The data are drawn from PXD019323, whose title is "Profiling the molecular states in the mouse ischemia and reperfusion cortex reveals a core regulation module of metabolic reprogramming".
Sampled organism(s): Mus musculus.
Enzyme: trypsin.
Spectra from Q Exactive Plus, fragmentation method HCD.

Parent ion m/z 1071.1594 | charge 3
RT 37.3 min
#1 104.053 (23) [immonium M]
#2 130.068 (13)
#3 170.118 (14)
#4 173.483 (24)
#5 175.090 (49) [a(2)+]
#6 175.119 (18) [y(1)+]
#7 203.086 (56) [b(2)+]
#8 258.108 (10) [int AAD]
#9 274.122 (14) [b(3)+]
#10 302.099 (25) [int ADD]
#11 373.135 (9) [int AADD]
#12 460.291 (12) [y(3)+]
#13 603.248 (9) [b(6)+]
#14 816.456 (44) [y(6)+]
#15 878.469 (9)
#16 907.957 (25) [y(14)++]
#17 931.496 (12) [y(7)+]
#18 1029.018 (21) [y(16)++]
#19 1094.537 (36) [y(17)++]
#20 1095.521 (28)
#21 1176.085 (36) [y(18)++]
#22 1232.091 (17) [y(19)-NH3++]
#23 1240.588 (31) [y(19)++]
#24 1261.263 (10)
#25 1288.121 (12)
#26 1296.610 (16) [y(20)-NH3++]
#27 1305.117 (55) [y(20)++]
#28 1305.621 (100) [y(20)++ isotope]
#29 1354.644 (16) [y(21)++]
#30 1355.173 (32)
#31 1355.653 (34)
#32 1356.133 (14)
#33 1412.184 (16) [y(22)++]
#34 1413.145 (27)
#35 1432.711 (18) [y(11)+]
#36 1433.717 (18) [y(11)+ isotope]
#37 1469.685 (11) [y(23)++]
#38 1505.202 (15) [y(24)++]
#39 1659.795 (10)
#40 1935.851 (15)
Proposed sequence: MAADDVEEYMIERPEPEFQDLNEK(hib)AR [highly likely]
Modified residues: hydroxyisobutyrylation on K24 | Chemical formula: C137H211N35O50S2 | Theoretical neutral mass: 3210.4485 Da | Mass error: +2.4 ppm | Share of listed intensity explained: 75% | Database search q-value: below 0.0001 | Measured neutral mass: 3210.456 Da